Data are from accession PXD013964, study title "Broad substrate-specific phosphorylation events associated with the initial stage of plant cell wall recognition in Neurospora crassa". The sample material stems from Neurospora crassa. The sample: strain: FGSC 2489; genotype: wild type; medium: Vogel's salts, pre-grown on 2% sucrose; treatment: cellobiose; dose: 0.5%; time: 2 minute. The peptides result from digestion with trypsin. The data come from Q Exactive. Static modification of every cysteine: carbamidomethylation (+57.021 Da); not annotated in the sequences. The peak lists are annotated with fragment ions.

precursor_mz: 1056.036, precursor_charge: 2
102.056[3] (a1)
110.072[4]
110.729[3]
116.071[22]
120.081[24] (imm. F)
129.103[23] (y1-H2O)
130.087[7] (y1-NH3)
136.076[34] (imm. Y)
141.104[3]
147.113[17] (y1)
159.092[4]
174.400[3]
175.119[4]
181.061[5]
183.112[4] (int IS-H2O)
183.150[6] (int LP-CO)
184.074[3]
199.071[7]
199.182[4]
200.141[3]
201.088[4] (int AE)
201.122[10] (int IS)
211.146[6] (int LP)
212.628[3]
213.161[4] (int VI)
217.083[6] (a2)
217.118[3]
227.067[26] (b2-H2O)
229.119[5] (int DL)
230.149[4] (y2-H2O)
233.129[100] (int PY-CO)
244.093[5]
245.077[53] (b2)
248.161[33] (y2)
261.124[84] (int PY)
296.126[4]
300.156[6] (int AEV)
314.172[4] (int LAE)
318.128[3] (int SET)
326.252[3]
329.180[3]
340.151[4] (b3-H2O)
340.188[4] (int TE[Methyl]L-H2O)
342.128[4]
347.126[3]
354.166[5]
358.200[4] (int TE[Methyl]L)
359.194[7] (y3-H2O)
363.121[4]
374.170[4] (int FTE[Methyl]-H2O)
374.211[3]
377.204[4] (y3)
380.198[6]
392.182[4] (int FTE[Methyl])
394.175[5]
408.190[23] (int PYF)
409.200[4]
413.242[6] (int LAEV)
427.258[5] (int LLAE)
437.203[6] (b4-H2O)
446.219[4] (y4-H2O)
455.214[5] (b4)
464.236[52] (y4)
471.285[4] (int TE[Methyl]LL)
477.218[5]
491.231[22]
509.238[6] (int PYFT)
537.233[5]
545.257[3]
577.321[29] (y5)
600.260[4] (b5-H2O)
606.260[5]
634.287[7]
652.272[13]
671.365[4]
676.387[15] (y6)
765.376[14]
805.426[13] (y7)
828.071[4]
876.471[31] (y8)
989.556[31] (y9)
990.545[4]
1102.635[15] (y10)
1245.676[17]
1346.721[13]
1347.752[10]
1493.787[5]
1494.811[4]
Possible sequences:
* EDLPYFTE[Methyl]LLAEVISETK: 0.90
PTMs: methylation on E8; Theoretical neutral mass: 2110.0722 Da; Share of listed intensity explained: 75%; Bond coverage: 12 of 17; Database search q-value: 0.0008; Precursor neutral mass: 2110.057 Da